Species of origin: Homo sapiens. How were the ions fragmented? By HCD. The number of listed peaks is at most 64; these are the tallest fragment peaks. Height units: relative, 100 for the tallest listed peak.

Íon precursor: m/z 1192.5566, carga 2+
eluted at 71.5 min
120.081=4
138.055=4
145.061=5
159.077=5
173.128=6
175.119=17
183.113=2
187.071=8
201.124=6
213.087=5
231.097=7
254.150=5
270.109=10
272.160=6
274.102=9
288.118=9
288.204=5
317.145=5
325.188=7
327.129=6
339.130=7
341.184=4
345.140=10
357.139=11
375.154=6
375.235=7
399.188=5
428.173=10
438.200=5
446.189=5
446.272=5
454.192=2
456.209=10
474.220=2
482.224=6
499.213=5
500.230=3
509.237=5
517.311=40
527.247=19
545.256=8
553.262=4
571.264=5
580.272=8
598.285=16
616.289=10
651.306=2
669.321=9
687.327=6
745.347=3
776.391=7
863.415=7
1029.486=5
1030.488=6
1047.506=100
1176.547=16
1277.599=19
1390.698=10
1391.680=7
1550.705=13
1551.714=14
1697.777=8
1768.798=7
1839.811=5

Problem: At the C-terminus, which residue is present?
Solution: Arginine, R.

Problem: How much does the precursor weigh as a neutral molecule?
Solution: Mass (neutral) 2383.099 Da, computed as (m/z − 1.00728) × 2.

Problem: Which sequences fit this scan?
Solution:
* ASGETVAAFC(cam)LTEPSSGSDAASIR | 0.98

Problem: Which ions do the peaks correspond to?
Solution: immonium F at 120.081; internal SG at 145.061; b2 at 159.077; internal TV-CO at 173.128; y1 at 175.119; internal TV-H2O at 183.113; internal GE at 187.071; internal TV at 201.124; internal ET-H2O at 213.087; internal ET at 231.097; internal TVA-H2O at 254.150; internal GET-H2O at 270.109; internal TVA at 272.160; internal SGE at 274.102; internal GET at 288.118; y2 at 288.204; a4 at 317.145; b4-H2O at 327.129; b4 at 345.140; y3 at 375.235; b5-H2O at 428.173; b5 at 446.189; y4 at 446.272; y5 at 517.311; b6-H2O at 527.247; b6 at 545.256; y12-NH3^2+ at 580.272; b7-H2O at 598.285; b7 at 616.289; b8-H2O at 669.321; b8 at 687.327; y8 at 776.391; y9 at 863.415; y11-H2O at 1029.486; y11-NH3 at 1030.488; y11 at 1047.506; y12 at 1176.547; y13 at 1277.599; y14 at 1390.698; y15 at 1550.705; y15 13C at 1551.714; y16 at 1697.777; y17 at 1768.798

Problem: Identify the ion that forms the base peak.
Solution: The signal at m/z 1047.506 is annotated y11: the last 11 residues (PSSGSDAASIR), charge 1+.

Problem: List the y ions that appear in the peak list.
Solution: y1, y2, y3, y4, y5, y8, y9, y11, y12, y13, y14, y15, y16 and y17.